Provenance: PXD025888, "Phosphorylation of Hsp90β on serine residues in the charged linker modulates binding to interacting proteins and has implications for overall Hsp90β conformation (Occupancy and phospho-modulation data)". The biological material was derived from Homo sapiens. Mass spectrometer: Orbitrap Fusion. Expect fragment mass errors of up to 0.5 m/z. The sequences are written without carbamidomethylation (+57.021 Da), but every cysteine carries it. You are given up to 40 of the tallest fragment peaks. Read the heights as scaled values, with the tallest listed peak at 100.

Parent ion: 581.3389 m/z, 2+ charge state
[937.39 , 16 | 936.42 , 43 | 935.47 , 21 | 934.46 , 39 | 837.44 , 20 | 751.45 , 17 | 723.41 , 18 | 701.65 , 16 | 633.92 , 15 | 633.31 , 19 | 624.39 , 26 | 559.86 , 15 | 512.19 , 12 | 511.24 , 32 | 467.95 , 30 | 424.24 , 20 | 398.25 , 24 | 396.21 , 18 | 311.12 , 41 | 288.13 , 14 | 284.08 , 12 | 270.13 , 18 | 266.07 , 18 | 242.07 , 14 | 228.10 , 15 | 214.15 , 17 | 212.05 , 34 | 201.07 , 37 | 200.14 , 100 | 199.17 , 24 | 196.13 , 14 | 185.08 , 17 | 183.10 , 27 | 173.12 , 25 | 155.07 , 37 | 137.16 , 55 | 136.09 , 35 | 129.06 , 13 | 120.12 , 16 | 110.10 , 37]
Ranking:
#1 NLPNVIINEK[+8.0142], probability 99%
Monoisotopic mass: 1160.6645 Da; Share of listed intensity explained: 47%; Neutral mass: 1160.663 Da; Order taken from the database: N1-L2
Ions assigned: 137.16 [y1-H2O], 155.07 [y1], 200.14 [a2], 228.10 [b2], 266.07 [y2-H2O], 284.08 [y2], 398.25 [y3], 467.95 [y8 2+], 511.24 [y4], 512.19 [y4 iso1], 624.39 [y5], 633.31 [b6-H2O], 723.41 [y6], 837.44 [y7], 934.46 [y8], 935.47 [y8 iso1]